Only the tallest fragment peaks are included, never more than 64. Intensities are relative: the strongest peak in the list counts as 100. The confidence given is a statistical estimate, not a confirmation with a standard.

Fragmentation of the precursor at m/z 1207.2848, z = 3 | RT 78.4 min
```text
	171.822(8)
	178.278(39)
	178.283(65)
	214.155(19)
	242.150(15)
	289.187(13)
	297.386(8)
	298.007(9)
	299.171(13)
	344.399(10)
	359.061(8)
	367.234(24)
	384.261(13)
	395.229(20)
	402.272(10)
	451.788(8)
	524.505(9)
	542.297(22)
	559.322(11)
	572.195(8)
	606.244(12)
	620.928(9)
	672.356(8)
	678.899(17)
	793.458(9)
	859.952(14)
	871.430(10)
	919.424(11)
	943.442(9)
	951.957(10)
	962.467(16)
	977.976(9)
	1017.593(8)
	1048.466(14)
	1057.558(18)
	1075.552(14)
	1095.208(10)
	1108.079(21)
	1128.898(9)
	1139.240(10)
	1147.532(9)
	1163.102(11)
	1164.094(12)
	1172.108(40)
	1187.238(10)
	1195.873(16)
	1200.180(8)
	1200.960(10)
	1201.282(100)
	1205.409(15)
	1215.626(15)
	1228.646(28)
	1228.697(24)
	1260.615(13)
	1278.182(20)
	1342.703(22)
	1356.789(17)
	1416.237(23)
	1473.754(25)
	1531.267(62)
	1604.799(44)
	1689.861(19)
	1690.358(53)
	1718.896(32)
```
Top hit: QIGLFDDFEVIQTADDVEEVKPNPELYLLAAK (99%)
Mods: none
Formula: C165H255N37O54
Calculated mass: 3618.8345 Da
Mass error: -0.5 ppm
Matched intensity: 61%
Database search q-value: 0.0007
From protein: Putative phosphatase YhcW (yhcW, P54607)
Residues: 121-152
Species: Bacillus subtilis
Neutral mass: 3618.833 Da
Fragment ions:
- 289.187: y3
- 402.272: y4
- 1017.593: y9
- 1228.697: y11
- 1356.789: y12
- 678.899: y12++
- 1057.558: y19++
- 1108.079: y20++
- 1172.108: y21++
- 1228.646: y22++
- 1278.182: y23++
- 1342.703: y24++
- 1416.237: y25++
- 1473.754: y26++
- 1531.267: y27++
- 1604.799: y28++
- 1689.861: y30++
- 242.150: b2
- 299.171: b3
- 559.322: b5
- 384.261: y4-H2O
- 1163.102: y21-H2O++
- 395.229: b4-NH3
- 542.297: b5-NH3
- 919.424: b8-NH3
- 1048.466: b9-NH3
- 1147.532: b10-NH3
- 1260.615: b11-NH3
- 214.155: a2
- 1201.282: prec-H2O+++
- 1690.358: y30++ iso1

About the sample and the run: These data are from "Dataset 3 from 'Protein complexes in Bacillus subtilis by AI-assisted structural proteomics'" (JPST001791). The biological material was derived from Bacillus subtilis subsp. subtilis str. 168. Conditions of this sample: strain: 168; material: cells, soluble proteome; treatment: in-cell crosslinking with DSSO; extract: crosslinked peptides enriched by cation exchange and size exclusion chromatography. Enzymatic digestion was performed using trypsin. Which instrument? Orbitrap Fusion Lumos.